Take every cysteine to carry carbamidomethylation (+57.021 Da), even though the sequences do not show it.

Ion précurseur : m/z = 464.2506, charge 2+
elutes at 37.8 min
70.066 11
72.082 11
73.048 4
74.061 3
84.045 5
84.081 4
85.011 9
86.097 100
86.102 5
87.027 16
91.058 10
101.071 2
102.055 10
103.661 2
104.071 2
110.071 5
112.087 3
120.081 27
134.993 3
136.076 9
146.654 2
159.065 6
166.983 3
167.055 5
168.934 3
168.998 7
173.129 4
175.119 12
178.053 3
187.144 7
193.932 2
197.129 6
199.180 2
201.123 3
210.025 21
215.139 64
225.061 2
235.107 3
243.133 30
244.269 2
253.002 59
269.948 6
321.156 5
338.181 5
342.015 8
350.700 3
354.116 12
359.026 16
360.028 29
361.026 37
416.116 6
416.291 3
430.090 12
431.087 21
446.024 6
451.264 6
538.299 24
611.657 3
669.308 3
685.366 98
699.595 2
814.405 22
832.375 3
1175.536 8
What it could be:
- LEFSIYR [99%]
Mods: none | Molecular formula: C44H66N10O12 | Monoisotopic mass: 926.4862 Da | Explained intensity: 52% | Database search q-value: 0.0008 | Precursor neutral mass: 926.487 Da | Residues whose order the peaks leave open: none
Fragment ions:
  84.045 imm(E-H2O)
  86.097 imm(L/I)
  102.055 imm(E)
  112.087 imm(R-NH3)
  120.081 imm(F)
  136.076 imm(Y)
  173.129 internal SI-CO
  175.119 y1
  201.123 internal SI
  215.139 a2
  235.107 internal FS
  243.133 b2
  321.156 y2-NH3
  338.181 y2
  451.264 y3
  538.299 y4
  685.366 y5
  814.405 y6

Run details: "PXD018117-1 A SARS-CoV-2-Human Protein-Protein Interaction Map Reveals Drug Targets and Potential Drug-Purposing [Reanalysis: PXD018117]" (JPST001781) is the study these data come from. For digestion, trypsin was used. Mass spectrometer: Q Exactive Plus.